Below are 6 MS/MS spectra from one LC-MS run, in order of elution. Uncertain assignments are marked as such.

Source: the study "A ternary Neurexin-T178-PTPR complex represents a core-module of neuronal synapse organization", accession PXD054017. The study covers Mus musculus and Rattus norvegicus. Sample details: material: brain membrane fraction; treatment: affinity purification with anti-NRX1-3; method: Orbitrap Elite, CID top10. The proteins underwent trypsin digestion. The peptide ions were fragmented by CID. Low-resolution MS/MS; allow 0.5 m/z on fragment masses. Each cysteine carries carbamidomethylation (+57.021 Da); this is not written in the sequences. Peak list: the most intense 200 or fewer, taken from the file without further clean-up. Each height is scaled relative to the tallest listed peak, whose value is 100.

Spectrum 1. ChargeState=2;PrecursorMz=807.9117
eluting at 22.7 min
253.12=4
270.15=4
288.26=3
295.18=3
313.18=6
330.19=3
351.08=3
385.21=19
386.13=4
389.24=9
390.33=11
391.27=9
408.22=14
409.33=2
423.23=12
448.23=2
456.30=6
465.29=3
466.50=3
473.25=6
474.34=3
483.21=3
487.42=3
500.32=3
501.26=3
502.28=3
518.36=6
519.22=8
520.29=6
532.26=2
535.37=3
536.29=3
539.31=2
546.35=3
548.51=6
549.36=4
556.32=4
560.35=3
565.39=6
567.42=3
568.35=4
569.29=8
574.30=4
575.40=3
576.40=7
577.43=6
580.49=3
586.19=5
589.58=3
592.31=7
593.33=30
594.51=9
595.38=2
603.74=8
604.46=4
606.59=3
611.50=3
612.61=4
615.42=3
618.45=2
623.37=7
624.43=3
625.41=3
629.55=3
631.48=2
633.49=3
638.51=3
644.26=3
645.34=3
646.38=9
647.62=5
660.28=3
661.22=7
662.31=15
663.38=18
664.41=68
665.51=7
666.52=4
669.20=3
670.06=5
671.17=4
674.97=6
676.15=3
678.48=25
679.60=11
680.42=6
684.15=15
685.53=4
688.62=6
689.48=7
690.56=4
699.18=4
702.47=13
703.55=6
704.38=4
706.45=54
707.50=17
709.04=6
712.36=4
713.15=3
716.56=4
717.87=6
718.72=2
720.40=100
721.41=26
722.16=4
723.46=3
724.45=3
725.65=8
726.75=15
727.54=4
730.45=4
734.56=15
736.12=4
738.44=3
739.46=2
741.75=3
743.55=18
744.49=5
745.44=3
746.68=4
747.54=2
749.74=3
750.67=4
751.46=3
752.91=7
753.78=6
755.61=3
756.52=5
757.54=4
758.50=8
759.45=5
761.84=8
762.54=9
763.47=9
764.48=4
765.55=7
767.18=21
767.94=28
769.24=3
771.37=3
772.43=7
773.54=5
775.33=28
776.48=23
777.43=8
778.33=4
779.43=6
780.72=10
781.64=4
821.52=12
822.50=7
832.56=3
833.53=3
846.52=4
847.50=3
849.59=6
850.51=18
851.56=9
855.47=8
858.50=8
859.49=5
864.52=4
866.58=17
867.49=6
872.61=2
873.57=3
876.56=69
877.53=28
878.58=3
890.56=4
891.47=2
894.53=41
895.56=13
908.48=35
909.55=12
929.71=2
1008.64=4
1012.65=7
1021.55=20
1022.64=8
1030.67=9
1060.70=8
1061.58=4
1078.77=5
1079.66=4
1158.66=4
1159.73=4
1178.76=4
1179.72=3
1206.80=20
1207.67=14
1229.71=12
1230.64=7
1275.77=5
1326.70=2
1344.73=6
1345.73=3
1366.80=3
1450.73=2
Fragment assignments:
  408.22 y3 +CTK
  623.37 y5 +SQ
  720.40 y6 +P
  821.52 y7 +T
  908.48 y8 +S
  1021.55 y9 +L
  1158.66 y10 +H
  1229.71 y11 +A
  1344.73 y12 +D
  270.15 b2 +LR
  385.21 b3 +D
  456.30 b4 +A
  593.33 b5 +H
  706.45 b6 +L
  894.53 b8 +ST
  1206.80 b11 +PSQ
  1366.80 b12 +C
  734.56 b13^2 +T
  519.22 y4-17
  702.47 y6-18
  1326.70 y12-18
  576.40 b5-17
  689.48 b6-17
  876.56 b8-18
  1450.73 b13-17
  565.39 a5
  678.48 a6
  866.58 a8
  386.13 b3 M+1
  409.33 y3 M+1
  594.51 b5 M+1
  624.43 y5 M+1
  703.55 y6-18 M+1
  707.50 b6 M+1
  721.41 y6 M+1
  822.50 y7 M+1
  895.56 b8 M+1
  909.55 y8 M+1
  1022.64 y9 M+1
  1159.73 y10 M+1
  1207.67 b11 M+1
  1230.64 y11 M+1
  1345.73 y12 M+1
Sequence: LRDAHLSTPSQCTK with an M+1 precursor
How sure: 99%
Other possibilities: none found
Modified residues: only the fixed ones; Matched intensity: 42%; Cleavages seen: 11 of 13; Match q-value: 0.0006; Order taken from the database: L1-R2, S10-Q11

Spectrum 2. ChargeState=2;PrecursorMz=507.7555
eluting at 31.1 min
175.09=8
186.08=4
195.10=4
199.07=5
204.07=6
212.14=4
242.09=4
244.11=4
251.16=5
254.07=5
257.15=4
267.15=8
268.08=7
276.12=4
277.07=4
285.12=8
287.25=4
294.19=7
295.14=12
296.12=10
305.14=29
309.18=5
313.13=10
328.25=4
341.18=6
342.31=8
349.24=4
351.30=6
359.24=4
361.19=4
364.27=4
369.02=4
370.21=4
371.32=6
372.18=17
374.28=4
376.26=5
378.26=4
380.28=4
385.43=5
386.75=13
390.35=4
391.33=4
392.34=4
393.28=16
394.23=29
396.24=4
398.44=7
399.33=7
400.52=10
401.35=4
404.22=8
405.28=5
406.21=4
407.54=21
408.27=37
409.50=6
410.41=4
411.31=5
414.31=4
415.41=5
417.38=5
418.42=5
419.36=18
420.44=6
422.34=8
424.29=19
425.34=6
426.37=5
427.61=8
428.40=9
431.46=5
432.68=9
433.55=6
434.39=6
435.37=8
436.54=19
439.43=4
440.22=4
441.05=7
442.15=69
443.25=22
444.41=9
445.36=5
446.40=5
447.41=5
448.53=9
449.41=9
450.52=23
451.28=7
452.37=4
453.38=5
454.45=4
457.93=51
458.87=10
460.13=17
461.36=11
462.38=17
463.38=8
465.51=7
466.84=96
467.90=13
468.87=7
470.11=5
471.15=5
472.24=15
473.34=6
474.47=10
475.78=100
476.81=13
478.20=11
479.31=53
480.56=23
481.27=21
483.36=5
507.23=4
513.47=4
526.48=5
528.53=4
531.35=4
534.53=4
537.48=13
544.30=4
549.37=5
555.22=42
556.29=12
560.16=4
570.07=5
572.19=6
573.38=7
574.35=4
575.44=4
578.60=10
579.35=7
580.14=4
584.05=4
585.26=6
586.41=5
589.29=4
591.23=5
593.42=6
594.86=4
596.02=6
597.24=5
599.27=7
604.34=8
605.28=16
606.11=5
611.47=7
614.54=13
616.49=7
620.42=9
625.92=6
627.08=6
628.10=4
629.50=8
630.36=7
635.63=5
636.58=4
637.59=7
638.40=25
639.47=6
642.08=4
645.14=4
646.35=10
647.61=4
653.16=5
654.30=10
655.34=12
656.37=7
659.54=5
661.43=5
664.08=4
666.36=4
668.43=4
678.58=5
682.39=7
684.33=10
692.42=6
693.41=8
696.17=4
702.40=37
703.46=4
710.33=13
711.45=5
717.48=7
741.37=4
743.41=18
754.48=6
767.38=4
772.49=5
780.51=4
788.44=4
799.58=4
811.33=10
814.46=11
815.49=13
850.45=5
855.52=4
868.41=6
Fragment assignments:
  204.07 y2 +GK
  305.14 y3 +T
  442.15 y4 +H
  555.22 y5 +L
  702.40 y6 +M(+15.99)
  815.49 y7 +L
  408.27 y7^2
  313.13 b3 +(+27.99)-NGL
  460.13 b4 +M(+15.99)
  710.33 b6 +LH
  811.33 b7 +T
  868.41 b8 +G
  684.33 y6-18
  295.14 b3-18
  285.12 a3
  443.25 y4 M+1
  556.29 y5 M+1
  703.46 y6 M+1
  711.45 b6 M+1
Sequence: (+27.99)-NGLM(+15.99)LHTGK
How sure: 65%
Other possibilities: something else - 35%

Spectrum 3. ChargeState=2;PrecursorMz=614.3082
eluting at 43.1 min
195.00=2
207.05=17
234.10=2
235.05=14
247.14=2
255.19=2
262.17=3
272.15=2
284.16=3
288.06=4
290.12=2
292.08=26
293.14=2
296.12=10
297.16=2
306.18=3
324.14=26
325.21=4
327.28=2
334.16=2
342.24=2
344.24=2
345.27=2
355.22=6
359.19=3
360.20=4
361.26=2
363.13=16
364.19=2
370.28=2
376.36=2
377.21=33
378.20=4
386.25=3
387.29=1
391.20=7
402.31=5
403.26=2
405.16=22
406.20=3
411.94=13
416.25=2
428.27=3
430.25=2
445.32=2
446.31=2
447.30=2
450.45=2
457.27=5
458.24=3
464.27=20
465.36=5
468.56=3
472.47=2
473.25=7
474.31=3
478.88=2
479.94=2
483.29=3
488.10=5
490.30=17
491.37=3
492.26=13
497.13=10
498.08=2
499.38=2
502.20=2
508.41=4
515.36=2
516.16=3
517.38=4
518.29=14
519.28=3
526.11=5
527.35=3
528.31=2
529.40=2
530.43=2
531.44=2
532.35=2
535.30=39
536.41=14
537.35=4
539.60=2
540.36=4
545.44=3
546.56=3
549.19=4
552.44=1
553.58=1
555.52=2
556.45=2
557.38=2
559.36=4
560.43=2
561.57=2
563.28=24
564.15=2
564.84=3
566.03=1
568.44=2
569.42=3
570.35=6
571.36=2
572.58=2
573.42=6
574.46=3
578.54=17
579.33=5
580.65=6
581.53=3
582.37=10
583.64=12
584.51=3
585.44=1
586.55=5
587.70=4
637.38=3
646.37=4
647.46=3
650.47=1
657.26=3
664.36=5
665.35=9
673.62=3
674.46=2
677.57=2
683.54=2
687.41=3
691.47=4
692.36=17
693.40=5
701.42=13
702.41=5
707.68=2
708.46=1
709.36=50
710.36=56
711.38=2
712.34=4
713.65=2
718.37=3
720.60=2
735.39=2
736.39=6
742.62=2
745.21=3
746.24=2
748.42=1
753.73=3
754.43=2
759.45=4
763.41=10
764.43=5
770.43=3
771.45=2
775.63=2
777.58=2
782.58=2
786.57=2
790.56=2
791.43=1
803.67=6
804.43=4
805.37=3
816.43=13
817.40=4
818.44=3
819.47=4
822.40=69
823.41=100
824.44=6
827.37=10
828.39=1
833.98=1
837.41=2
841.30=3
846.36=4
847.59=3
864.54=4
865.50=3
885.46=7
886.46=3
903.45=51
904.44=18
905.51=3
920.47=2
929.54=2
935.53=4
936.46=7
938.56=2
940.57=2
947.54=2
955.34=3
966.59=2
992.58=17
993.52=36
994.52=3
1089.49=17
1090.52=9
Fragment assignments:
  262.17 y2 +SR
  363.13 y3 +T
  492.26 y4 +T(+27.99)
  563.28 y5 +A
  710.36 y6 +M(+15.99)
  823.41 y7 +L
  936.46 y8 +I
  993.52 y9 +G
  235.05 b2 +AY
  292.08 b3 +G
  405.16 b4 +I
  518.29 b5 +L
  665.35 b6 +M(+15.99)
  736.39 b7 +A
  692.36 y6-18
  718.37 b7-18
  207.05 a2
  377.21 a4
  490.30 a5
  364.19 y3 M+1
  406.20 b4 M+1
  519.28 b5 M+1
  564.15 y5 M+1
  693.40 y6-18 M+1
  711.38 y6 M+1
  824.44 y7 M+1
  994.52 y9 M+1
Sequence: AYGILM(+15.99)AT(+27.99)TSR
How sure: 60%
Other possibilities: AYGILM(+15.99)ATT(+27.99)SR - 20%; AYGILM(+15.99)ATTS(+27.99)R - 5%
These differ only in where the modification sits.

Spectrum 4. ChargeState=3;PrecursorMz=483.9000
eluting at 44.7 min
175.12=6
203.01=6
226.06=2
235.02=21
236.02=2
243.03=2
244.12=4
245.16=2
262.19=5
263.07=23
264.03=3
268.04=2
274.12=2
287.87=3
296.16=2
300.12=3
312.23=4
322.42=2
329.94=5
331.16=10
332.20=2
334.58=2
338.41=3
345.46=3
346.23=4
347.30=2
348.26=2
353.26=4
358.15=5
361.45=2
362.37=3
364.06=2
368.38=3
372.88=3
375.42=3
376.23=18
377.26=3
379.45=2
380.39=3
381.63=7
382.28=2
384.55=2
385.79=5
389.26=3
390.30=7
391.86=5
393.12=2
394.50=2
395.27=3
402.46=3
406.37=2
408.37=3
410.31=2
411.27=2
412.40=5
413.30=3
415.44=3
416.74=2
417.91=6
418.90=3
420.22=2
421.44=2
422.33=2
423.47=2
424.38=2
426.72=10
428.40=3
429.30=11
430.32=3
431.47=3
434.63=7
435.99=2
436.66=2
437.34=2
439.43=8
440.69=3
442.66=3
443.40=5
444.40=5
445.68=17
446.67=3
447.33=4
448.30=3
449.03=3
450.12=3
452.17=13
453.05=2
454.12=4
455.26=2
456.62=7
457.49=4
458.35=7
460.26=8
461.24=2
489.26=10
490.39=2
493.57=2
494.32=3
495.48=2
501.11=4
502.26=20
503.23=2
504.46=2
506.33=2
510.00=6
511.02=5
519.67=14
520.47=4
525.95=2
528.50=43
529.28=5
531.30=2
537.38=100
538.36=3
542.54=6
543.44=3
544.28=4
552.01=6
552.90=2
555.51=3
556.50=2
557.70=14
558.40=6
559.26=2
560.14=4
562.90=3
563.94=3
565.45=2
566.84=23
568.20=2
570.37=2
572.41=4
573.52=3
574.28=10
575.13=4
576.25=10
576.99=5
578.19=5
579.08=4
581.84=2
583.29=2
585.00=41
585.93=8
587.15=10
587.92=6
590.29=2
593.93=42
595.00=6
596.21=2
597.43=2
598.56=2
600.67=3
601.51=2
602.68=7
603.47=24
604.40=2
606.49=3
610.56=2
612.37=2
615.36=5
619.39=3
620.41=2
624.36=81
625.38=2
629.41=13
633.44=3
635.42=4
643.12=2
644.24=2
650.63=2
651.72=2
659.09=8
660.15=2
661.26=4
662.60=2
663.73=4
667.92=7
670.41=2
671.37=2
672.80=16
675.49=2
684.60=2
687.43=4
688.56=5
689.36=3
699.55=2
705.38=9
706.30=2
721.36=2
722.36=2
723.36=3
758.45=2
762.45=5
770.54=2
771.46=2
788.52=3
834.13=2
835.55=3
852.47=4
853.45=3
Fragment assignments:
  175.12 y1 +R
  346.23 y3 +NG
  460.26 y4 +N
  574.28 y5 +N
  661.26 y6 +S
  331.16 y6^2
  537.38 y10^2
  593.93 y11^2 +L
  263.07 b2 +DF
  376.23 b3 +L
  528.50 y10-18^2
  585.00 y11-18^2
  429.30 b8-18^2
  235.02 a2
  377.26 b3 M+1
  461.24 y4 M+1
  575.13 y5 M+1
Sequence: DFLPVDTSNNNGR with an M+1 precursor
How sure: 99%
Other possibilities: none found
Modified residues: none; Matched intensity: 30%; Cleavages seen: 7 of 12; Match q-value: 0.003; Order taken from the database: D1-F2, P4-T7, N11-G12

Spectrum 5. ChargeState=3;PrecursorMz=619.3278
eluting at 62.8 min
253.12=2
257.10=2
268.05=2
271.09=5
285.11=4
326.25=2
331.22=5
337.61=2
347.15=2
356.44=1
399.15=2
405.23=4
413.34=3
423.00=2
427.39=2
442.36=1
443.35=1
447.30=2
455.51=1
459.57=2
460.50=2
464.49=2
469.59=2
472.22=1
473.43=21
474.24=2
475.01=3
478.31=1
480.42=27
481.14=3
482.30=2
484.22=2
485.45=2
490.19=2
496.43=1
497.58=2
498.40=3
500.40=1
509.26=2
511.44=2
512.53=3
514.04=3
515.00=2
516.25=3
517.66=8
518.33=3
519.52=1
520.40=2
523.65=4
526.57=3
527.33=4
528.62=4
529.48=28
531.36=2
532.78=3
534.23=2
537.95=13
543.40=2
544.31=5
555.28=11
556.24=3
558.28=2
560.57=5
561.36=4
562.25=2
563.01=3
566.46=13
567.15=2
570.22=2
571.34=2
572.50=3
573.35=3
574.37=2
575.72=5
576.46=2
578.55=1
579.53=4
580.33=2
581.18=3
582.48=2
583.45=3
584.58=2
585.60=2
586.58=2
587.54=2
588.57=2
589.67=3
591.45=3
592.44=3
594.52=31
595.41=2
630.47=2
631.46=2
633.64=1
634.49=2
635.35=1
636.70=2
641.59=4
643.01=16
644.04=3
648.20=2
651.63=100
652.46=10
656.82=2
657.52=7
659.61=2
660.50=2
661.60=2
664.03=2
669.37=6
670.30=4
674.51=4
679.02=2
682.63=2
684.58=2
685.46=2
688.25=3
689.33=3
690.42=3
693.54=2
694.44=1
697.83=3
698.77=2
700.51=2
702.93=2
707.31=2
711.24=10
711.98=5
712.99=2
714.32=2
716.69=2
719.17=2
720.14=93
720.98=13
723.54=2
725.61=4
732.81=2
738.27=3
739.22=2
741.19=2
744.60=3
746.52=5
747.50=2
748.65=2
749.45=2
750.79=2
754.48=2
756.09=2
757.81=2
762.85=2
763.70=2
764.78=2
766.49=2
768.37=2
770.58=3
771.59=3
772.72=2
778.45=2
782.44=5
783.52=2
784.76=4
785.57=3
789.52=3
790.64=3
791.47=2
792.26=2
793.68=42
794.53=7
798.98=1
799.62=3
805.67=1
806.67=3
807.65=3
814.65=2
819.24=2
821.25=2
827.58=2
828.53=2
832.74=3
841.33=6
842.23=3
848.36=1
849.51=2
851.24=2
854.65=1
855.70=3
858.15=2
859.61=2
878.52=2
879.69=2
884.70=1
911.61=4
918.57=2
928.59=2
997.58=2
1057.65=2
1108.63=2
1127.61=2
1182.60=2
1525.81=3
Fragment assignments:
  331.22 y2 +RR
  674.51 y5 +ITE
  473.43 y8^2 +TGI
  537.95 y9^2 +E
  594.52 y10^2 +I
  651.63 y11^2 +N
  720.14 y12^2 +H
  480.42 y12^3
  793.68 y13^2 +F
  271.09 b2 +(+27.99)-LE
  555.28 b4 +FH
  669.37 b5 +N
  782.44 b6 +I
  1525.81 b13
  544.31 y4-17
  566.46 y14-18^3
  529.48 y13^3 or y9-17^2
  711.24 y12-18^2 or y12-17^2
  556.24 b4 M+1
  783.52 b6 M+1
Sequence: (+27.99)-LEFHNIETGIITERR
How sure: 85%
Other possibilities: something else - 15%
Modified residues: formylation on the N-terminus; Mass error: +1.5 ppm; Matched intensity: 48%; Cleavages seen: 8 of 14; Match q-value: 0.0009; Order taken from the database: L1-E2, T8-I10, I11-E13

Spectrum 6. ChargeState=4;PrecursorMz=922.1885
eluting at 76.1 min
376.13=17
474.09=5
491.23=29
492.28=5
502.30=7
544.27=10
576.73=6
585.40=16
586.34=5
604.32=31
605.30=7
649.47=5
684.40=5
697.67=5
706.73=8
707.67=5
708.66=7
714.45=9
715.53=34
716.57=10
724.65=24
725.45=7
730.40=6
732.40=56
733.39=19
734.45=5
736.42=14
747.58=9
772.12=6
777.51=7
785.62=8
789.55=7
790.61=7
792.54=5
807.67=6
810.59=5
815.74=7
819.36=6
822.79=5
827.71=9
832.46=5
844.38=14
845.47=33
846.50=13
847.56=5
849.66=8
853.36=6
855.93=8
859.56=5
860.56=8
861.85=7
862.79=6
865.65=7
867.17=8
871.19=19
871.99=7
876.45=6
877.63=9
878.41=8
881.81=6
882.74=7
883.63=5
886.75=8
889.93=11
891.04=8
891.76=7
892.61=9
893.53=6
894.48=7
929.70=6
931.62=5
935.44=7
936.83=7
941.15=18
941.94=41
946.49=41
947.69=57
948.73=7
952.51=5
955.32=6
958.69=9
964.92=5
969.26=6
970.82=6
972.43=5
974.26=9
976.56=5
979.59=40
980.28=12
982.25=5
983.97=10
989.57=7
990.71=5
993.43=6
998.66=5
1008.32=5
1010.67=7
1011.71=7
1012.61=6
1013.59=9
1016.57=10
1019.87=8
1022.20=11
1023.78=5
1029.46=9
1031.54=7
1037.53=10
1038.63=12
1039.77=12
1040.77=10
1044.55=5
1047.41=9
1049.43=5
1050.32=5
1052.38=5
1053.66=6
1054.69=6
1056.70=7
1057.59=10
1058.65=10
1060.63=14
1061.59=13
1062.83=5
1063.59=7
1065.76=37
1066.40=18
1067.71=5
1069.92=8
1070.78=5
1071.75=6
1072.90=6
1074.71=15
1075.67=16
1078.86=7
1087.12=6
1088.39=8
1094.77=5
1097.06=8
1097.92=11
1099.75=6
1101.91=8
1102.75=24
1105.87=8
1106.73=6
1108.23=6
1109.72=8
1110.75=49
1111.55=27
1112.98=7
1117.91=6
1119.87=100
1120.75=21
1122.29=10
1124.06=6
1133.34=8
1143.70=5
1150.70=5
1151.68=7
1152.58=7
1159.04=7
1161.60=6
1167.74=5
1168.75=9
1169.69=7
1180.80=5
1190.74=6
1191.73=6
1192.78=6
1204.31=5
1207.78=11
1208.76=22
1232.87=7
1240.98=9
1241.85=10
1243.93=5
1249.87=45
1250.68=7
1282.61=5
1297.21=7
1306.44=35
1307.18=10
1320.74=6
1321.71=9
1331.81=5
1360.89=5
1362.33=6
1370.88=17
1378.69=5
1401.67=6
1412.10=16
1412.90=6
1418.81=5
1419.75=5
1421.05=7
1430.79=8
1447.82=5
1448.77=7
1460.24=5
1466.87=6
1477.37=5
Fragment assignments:
  376.13 y3 +SNR
  491.23 y4 +D
  604.32 y5 +L
  732.40 y6 +Q
  845.47 y7 +L
  946.49 y8 +T
  1447.82 y12
  1119.87 b19^2
  1249.87 b21^2 +PY
  1306.44 b22^2 +L
  1110.75 b19-18^2
  492.28 y4 M+1
  605.30 y5 M+1
  733.39 y6 M+1
  846.50 y7 M+1
Sequence: MDLSGNEIEYM(+15.99)EPHVFETVPYLQTLQLDSNR with an M+1 precursor
How sure: 65%
Other possibilities: MDLSGNEIEYMEP(+15.99)HVFETVPYLQTLQLDSNR with an M+1 precursor - 15%; MDLSGNEIEYMEPHVFETVP(+15.99)YLQTLQLDSNR with an M+1 precursor - 5%; M(+15.99)DLSGNEIEYMEPHVFETVPYLQTLQLDSNR with an M+1 precursor - 5%
These differ only in where the modification sits.
Protein match: Leucine-rich repeat transmembrane neuronal protein 1 (Lrrtm1, Q8K377)